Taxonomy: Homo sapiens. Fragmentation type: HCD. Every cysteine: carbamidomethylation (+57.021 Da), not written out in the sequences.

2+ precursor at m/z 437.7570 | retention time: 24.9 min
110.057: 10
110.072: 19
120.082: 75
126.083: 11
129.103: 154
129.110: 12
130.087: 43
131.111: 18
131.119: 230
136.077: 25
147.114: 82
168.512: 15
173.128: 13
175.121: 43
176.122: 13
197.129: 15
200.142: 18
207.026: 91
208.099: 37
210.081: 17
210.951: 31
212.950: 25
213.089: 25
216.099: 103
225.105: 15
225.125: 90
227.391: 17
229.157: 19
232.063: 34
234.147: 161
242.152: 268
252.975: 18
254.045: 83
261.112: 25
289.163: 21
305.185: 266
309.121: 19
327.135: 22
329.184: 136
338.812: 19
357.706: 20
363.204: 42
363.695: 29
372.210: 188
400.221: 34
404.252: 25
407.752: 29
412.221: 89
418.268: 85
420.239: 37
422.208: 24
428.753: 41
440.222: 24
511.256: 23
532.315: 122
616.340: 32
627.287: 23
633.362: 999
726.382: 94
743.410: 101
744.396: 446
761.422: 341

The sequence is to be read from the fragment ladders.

A neutral mass of 873.499 Da follows from the precursor at m/z 437.7570 with charge 2+.

y series (read from the C-terminus; start 19.018, water plus a proton):
y1 147.114: +128.096 = K
y2 234.147: +87.033 = S
y3 305.185: +71.038 = A
y4 418.268: +113.083 = L/I
y5 532.315: +114.047 = N
y6 633.362: +101.047 = T
y7 761.422: +128.060 = Q
Last y -> MH+ (whole peptide): 113.08 = L/I

The match is IQTNIASK (calculated mass 873.492 Da). Note that the steps do not separate L from I.

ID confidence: 99%
Explained peaks: y1 (147.114); y2 (234.147); y3 (305.185); y4 (418.268); y5 (532.315); y6 (633.362); y7 (761.422); b2 (242.152); y1-H2O (129.103); y1-NH3 (130.087); y6-NH3 (616.340); y7-H2O (743.410); y7-NH3 (744.396); y7-H2O++ (372.210); b2-NH3 (225.125); b4-NH3 (440.222); p-H2O++ (428.753); int. TN (216.099); int. TNI (329.184); int. TNIA (400.221)